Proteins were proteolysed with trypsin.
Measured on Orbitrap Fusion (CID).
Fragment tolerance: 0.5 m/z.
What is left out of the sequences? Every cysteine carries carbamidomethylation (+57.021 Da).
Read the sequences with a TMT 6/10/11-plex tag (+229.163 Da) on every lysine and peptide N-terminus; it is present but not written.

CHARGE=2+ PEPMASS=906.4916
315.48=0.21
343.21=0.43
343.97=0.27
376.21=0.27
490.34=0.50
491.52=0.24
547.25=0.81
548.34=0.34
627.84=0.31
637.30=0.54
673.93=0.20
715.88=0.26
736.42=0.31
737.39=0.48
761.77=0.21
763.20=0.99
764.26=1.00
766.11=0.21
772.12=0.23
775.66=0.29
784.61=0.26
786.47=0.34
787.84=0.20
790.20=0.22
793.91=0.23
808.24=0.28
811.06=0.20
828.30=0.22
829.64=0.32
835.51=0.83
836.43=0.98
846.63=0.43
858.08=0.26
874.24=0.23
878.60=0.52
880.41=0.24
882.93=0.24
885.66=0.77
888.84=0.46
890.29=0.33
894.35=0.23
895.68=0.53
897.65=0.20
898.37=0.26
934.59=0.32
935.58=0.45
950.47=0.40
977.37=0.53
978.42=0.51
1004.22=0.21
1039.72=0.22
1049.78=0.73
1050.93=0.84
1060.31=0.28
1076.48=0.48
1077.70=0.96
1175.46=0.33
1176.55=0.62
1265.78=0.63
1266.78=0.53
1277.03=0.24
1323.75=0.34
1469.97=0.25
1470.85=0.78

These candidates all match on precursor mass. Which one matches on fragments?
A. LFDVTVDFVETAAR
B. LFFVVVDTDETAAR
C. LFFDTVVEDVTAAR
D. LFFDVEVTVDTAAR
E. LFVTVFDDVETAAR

It is B, LFFVVVDTDETAAR. b and y ions matched in the spectrum: 6 for A, 15 for B, 7 for C, 6 for D and 6 for E.

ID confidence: 0.99
Peak assignments: 763.20 y7; 835.51 b5; 547.25 y5; 1049.78 b7; 1265.78 b9; 637.30 b3; 977.37 y9; 1266.78 b9 M+1; 878.60 y8; 490.34 b2; 1076.48 y10; 343.21 b1; 548.34 y5 M+1; 1175.46 y11; 934.59 b6; 736.42 b4; 897.65 precursor-H2O(2+)